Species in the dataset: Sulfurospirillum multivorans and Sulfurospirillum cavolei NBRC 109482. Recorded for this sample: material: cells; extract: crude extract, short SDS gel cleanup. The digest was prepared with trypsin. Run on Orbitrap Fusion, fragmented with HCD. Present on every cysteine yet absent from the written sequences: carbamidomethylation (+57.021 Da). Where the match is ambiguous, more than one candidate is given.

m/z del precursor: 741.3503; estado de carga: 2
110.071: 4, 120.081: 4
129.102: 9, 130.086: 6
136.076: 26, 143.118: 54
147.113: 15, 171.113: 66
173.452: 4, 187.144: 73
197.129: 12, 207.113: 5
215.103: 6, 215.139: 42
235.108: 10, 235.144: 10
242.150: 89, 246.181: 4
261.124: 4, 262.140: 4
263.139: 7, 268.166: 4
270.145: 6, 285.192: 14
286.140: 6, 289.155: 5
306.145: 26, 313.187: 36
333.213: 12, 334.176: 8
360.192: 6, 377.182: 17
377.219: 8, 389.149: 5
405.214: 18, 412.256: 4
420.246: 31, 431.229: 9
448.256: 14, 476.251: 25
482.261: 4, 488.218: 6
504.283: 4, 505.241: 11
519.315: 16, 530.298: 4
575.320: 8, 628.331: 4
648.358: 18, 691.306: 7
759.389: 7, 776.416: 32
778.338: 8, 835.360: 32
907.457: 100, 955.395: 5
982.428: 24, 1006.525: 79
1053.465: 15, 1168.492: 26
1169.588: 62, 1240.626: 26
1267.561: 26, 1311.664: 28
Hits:
1) TIVDAFGSGEGWDK (near certain)
Mods: none
Error: +1.8 ppm
Matched intensity: 26%
Backbone bonds with an ion: 10 of 13
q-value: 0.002
Protein: Periplasmic component of nickel/cobalt ECF transporter, NikK (SMUL_1631, A0AA86AMC1)
Location: 121-134
Protein's organism: Sulfurospirillum multivorans
Order not fixed by the main ion series: T1-I2, G9-E10, G11-W12
What each peak is: immonium F = 120.081, y1-H2O = 129.102, y1-NH3 = 130.086, y1 = 147.113, a2 = 187.144, b2-H2O = 197.129, b2 = 215.139, y2 = 262.140, int VDA = 286.140, b5-H2O = 482.261, y4-NH3 = 488.218, y4 = 505.241, y6 = 691.306, y7 = 778.338, y8 = 835.360, y9 = 982.428, y10 = 1053.465, y11 = 1168.492, y12 = 1267.561